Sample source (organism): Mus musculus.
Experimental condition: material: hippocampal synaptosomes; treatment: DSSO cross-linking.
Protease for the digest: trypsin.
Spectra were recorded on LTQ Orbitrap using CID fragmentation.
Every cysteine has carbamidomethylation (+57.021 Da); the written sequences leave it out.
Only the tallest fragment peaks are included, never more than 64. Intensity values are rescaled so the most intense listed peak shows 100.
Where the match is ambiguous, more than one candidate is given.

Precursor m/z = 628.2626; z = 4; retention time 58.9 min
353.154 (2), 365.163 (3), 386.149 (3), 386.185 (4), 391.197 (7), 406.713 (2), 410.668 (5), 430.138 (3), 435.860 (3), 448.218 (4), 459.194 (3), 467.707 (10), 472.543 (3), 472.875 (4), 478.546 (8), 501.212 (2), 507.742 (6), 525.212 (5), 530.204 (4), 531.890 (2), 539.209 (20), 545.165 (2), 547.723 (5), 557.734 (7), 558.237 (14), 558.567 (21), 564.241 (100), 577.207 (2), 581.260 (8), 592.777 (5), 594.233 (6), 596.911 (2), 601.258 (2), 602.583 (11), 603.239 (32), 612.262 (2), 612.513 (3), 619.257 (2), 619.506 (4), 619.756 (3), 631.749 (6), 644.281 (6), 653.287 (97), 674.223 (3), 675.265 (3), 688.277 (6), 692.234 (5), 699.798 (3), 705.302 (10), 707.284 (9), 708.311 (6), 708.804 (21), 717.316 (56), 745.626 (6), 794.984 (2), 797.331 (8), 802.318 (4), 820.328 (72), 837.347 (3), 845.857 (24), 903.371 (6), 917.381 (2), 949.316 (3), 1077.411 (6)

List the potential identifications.
1. KFDGPCDPCQGSM(+15.99)SDLNHICR (99%)

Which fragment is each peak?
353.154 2 b6 2+
365.163 3 unassigned
386.149 3 internal PCQ
386.185 4 unassigned
391.197 7 b3
406.713 2 y6 2+
410.668 5 b7 2+
430.138 3 internal DGPC
435.860 3 y11 3+
448.218 4 b4
459.194 3 b8 2+
467.707 10 unassigned
472.543 3 unassigned
472.875 4 unassigned
478.546 8 y12 3+
501.212 2 unassigned
507.742 6 y8 2+
525.212 5 unassigned
530.204 4 b9-H2O 2+
531.890 2 y13 3+
539.209 20 b9 2+
545.165 2 unassigned
547.723 5 unassigned
557.734 7 unassigned
558.237 14 unassigned
558.567 21 unassigned
564.241 100 y14 3+
577.207 2 unassigned
581.260 8 y9 2+
592.777 5 unassigned
594.233 6 b10-H2O 2+
596.911 2 unassigned
601.258 2 unassigned
602.583 11 y15 3+
603.239 32 b10 2+
612.262 2 precursor-CH4SO 4+
612.513 3 precursor-CH4SO 4+ iso1
619.257 2 unassigned
619.506 4 unassigned
619.756 3 unassigned
631.749 6 b11 2+
644.281 6 y11-H2O 2+
653.287 97 y11 2+
674.223 3 unassigned
675.265 3 b12 2+
688.277 6 b18 3+
692.234 5 unassigned
699.798 3 unassigned
705.302 10 b6
707.284 9 y18 3+
708.311 6 y12-H2O 2+
708.804 21 y12-NH3 2+
717.316 56 y12 2+
745.626 6 y19 3+
794.984 2 unassigned
797.331 8 y13 2+
802.318 4 b7-H2O
820.328 72 b7
837.347 3 y14-NH3 2+
845.857 24 y14 2+
903.371 6 y15 2+
917.381 2 b8
949.316 3 unassigned
1077.411 6 b9

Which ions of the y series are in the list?
y6, y8, y9, y11, y12, y13, y14, y15, y18 and y19.

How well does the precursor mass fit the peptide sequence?
Theoretical m/z = 628.2633, thus error = -1.2 ppm.